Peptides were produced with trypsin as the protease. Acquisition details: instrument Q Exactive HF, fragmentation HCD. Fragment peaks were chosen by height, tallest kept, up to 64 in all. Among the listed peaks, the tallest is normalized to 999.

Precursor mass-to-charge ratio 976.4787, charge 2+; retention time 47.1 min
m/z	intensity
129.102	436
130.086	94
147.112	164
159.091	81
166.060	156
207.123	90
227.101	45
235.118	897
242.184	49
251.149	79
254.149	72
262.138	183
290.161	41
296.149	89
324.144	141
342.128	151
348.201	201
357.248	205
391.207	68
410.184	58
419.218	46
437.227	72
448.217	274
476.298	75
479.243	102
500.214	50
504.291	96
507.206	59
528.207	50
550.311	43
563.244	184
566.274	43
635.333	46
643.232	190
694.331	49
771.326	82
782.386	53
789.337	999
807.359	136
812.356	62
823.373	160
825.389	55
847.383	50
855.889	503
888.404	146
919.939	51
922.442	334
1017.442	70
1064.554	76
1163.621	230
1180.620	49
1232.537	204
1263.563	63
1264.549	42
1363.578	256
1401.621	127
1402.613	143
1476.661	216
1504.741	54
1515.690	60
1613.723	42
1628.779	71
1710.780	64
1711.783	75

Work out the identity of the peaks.
  789.34 y6
  235.12 int(PH)
  855.89 y14 2+
  129.10 y1-H2O
  448.22 y3
  1363.58 y11
  1163.62 b10
  1476.66 y12
  1232.54 y10
  348.20 int(PHL)
  643.23 int(PEDWD)
  563.24 y4
  262.14 y2
  147.11 y1
  342.13 int(PED)
  888.40 y7
  807.36 y13 2+
  479.24 int(PHLM)
  130.09 y1-NH3
  207.12 int(PH-CO)
  771.33 y6-H2O
  159.09 immonium W
  251.15 int(HL)
  1064.55 b9
  1711.78 y14 isotope
  476.30 b4
  1017.44 y8
  1710.78 y14
  1504.74 b13
  919.94 y15 2+
  847.38 y14-NH3 2+
  528.21 int(PEDW)
  242.18 b2
  694.33 int(PHLMSQ)
  227.10 int(PE)
  566.27 int(PHLMS)
  1613.72 y13

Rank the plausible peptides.
IKPHLMSQEVPEDWDK
Match confidence: 0.99

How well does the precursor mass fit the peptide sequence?
Taking 976.4828 as the calculated m/z, the error equals -4.1 ppm.

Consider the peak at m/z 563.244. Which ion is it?
The identity of the m/z 563.244 peak is y4: the last 4 residues (DWDK), charge 1+.